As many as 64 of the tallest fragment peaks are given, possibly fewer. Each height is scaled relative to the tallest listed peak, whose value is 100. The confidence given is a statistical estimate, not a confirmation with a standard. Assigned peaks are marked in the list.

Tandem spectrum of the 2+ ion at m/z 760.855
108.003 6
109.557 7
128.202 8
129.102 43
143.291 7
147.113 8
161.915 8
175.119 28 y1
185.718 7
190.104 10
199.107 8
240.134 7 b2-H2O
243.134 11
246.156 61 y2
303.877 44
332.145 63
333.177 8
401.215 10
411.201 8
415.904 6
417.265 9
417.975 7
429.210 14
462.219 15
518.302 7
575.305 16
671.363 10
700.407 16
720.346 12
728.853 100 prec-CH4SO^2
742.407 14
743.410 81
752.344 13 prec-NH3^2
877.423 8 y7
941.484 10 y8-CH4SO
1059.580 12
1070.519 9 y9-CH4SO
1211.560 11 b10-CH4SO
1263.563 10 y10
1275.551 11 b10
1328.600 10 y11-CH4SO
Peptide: KEEEQQM[Oxidation]LQDAR, probability 90%
Modified residues: oxidation on M7 | Molecular formula: C60H101N19O25S | Species: Homo sapiens | Observed mass: 1519.695 Da | Residues whose order the peaks leave open: K1-E2, E3-Q5, Q6-D10

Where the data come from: Species: Homo sapiens. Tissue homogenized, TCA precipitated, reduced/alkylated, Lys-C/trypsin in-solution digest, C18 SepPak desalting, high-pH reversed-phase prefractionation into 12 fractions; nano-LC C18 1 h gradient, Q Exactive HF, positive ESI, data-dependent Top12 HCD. Proteins were proteolysed with trypsin. Peptides were fragmented with HCD.